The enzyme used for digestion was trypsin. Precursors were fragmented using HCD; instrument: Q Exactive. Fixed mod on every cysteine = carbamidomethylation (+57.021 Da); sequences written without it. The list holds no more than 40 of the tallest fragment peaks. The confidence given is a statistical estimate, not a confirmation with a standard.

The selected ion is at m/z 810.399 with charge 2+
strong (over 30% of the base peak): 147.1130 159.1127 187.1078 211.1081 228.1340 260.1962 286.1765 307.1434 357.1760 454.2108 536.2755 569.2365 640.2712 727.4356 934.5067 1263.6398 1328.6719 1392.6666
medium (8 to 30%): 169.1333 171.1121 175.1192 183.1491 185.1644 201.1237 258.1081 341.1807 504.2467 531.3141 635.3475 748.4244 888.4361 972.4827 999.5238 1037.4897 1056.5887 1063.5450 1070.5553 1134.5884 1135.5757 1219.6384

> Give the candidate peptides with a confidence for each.
VQEEAEWLVM(ox)ELK
Certainty: 0.90

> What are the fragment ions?
228.1340 = b2 | 1392.6666 = y11 | 357.1760 = b3 | 934.5067 = y7 | 147.1130 = y1 | 1328.6719 = y11-CH4SO | 536.2755 = y4 | 211.1081 = b2-NH3 | 1263.6398 = y10 | 260.1962 = y2 | 635.3475 = y5 | 748.4244 = y6 | 1134.5884 = y9 | 1063.5450 = y8
Probably co-isolated: SVVLMSHLGRPDGVPMPDKYSLEPVAAELK, charge 4, m/z 809.68; its peaks: 187.1078 = b2 | 286.1765 = b3 | 531.3141 = y5 | 727.4356 = y7 | 1056.5887 = y10